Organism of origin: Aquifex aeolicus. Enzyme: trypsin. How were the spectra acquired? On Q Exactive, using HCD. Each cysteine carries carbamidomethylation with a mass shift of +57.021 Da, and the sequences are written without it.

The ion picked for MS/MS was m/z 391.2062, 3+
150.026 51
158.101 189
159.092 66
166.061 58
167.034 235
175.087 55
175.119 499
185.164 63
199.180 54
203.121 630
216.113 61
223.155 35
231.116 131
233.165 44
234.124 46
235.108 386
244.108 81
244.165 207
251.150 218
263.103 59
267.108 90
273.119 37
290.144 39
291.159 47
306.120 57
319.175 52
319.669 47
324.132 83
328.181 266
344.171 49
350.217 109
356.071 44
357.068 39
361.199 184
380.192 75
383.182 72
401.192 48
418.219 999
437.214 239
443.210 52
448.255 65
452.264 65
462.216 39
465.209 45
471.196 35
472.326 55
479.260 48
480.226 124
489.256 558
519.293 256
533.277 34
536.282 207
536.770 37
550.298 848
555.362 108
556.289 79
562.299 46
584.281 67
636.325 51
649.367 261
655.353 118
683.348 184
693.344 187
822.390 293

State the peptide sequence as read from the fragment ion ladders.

At charge 3+, a precursor m/z of 391.2062 gives a neutral mass of 1170.597 Da.

y ions in order from the C-terminus, measured from water plus a proton (19.018):
y1 175.119: +156.101 = R
y2 361.199: +186.080 = W
y3 418.219: +57.020 = G
y4 489.256: +71.037 = A
y5 636.325: +147.069 = F
y6 693.344: +57.019 = G
y7 822.390: +129.046 = E
MH+ exceeds the last y ion by 349.21, corresponding to an unread stretch

Starting from a proton (1.007), the b series reads from the N-terminus:
b? 350.217: +349.210 = an unread stretch
b? 479.260: +129.043 = E
b? 536.282: +57.022 = G
b? 683.348: +147.066 = F

These singly charged ions give only part of the sequence: (349.210 Da)EGFAGWR.

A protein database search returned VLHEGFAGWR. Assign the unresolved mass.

- VLH: calculated 349.211, observed 349.210
Its calculated mass is 1170.593 Da, and the precursor gives 1170.597.

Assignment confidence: secure
Explained peaks:
418.219 → y3
489.256 → y4
175.119 → y1
822.390 → y7
437.214 → LHEG internal
536.282 → b5
693.344 → y6
361.199 → y2
683.348 → b6
480.226 → y8^2+
655.353 → a6
350.217 → b3
324.132 → HEG internal
380.192 → LHE internal
159.092 → Imm-W
185.164 → a2
306.120 → HEG-18 internal
636.325 → y5
344.171 → y2-17
401.192 → y3-17
479.260 → b4
462.216 → FAGW internal
536.770 → y9^2+
471.196 → HEGF internal